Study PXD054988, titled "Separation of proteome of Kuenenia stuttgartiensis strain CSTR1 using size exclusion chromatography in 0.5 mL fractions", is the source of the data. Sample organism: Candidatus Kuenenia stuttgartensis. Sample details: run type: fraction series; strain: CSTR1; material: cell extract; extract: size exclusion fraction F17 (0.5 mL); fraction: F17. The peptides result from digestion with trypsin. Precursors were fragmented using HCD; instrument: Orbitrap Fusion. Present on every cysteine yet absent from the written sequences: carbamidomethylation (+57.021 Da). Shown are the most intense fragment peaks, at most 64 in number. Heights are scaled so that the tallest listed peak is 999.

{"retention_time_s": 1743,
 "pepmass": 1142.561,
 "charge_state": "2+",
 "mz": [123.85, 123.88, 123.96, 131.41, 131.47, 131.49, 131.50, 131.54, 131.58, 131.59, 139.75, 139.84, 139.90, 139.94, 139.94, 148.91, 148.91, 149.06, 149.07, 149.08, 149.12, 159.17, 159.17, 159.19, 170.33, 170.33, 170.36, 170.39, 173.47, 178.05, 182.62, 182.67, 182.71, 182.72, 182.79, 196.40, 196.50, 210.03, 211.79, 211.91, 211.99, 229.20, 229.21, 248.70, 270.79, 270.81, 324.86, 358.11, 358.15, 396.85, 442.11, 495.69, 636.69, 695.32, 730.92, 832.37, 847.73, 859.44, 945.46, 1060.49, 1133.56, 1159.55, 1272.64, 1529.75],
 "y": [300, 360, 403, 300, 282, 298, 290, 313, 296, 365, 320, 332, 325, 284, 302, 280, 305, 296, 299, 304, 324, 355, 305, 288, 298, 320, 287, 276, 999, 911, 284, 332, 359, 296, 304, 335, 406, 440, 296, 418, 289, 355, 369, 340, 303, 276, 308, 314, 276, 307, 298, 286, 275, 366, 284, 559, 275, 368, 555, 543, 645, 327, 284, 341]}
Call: QIVEEGVQELVDLHNEYNR, high, 90%
Mods: none | Elemental formula: C98H154N28O35 | Calculated monoisotopic mass: 2283.1131 Da | Share of listed intensity explained: 16% | Cleavages seen: 7 of 18 | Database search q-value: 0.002 | Species: Kuenenia stuttgartiensis | Precursor neutral mass: 2283.107 Da | Order not shown by the fragments: Q1-V7, Q8-E9, N15-R19
Explained peaks:
m/z 695.32: y5
m/z 832.37: y6
m/z 945.46: y7
m/z 1060.49: y8
m/z 1133.56: prec-18(2+)
m/z 1159.55: y9
m/z 1272.64: y10
m/z 1529.75: y12